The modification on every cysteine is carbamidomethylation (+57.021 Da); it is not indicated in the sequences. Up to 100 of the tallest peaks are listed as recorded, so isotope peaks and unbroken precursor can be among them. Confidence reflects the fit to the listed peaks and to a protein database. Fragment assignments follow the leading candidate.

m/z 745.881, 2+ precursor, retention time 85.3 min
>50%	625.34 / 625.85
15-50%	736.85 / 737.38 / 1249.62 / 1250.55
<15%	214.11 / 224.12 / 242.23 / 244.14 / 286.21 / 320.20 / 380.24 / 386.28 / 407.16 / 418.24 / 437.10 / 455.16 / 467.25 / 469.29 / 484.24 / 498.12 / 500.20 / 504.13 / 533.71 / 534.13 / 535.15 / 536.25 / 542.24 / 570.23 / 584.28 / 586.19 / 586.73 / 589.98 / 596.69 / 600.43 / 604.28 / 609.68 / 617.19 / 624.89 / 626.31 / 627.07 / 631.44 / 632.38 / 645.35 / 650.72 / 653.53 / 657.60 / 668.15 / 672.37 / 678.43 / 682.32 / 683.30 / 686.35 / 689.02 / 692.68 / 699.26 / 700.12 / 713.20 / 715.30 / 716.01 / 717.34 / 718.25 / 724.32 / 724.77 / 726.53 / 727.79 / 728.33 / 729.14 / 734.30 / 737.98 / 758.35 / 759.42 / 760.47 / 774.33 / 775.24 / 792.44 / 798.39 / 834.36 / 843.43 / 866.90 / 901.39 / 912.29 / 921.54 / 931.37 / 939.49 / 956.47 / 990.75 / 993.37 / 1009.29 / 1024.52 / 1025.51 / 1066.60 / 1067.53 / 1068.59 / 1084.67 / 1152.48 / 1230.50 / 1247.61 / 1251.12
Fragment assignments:
* 244.14 = y2
* 407.16 = y3
* 535.15 = y5
* 1024.52 = y9
* 1249.62 = y12
* 625.34 = y12++
* 242.23 = b2
* 1247.61 = b12
* 792.44 = b8-NH3
* 1067.53 = b11-NH3
* 214.11 = a2
* 736.85 = prec-H2O++
* 1025.51 = y9 isotope
* 1068.59 = b11-NH3 isotope
* 1250.55 = y12 isotope
First choice: QIPGAENVFGAYPK
Estimated confidence: almost certain
Formula: C69H103N17O20 | Theoretical neutral mass: 1489.7565 Da | Share of listed intensity explained: 56% | Backbone bonds with an ion: 5 of 13 | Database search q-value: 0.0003 | Source protein: Glutathione transferase (AB1Y20_009308, A0AB34K440) | Organism: Prymnesium parvum | Neutral mass: 1489.747 Da

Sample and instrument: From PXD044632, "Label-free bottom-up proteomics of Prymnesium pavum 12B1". Origin (species): Prymnesium parvum. Conditions of this sample: strain: 12B1; material: lyophilized cell pellet; extract: tryptic peptides (urea/SDS lysate). Protein digestion was performed with trypsin. Precursors were fragmented using CID; instrument: Orbitrap Fusion. Low-resolution MS/MS; allow 0.5 m/z on fragment masses.